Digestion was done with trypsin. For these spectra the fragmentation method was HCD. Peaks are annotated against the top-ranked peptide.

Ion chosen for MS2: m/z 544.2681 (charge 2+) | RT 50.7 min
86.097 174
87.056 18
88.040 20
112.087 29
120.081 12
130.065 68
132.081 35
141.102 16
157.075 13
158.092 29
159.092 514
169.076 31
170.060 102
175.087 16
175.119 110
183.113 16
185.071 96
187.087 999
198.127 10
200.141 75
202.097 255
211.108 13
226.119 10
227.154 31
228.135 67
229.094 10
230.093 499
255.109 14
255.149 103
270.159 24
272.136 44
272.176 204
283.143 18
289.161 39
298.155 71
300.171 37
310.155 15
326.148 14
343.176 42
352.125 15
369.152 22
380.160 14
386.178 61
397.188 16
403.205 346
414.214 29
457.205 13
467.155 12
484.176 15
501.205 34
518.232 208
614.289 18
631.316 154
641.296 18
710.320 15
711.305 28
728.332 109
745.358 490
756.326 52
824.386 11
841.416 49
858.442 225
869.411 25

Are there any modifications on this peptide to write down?
Yes, it has carbamylation on the N-terminus.

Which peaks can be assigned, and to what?
175.119: y1, 289.161: y2, 403.205: y3, 518.232: y4, 631.316: y5, 745.358: y6, 858.442: y7, 230.093: b1, 343.176: b2, 158.092: y1-NH3, 272.136: y2-NH3, 386.178: y3-NH3, 501.205: y4-NH3, 614.289: y5-NH3, 728.332: y6-NH3, 841.416: y7-NH3, 202.097: a1, 200.141: internal-IN-CO, 228.135: internal-IN, 229.094: internal-NN, 457.205: internal-NLDN, 86.097: Imm-L/I, 87.056: Imm-N, 88.040: Imm-D, 112.087: Imm-R-NH3, 159.092: Imm-W

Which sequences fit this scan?
1. [Carbamyl]-WINLDNNR (0.99)

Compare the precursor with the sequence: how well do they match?
The expected m/z is 544.2676, making the error +0.9 ppm.

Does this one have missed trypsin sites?
Missed sites: 0.

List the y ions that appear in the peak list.
y1, y2, y3, y4, y5, y6 and y7.

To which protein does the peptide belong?
Prolargin (PRELP, P51888), residues 130 to 137.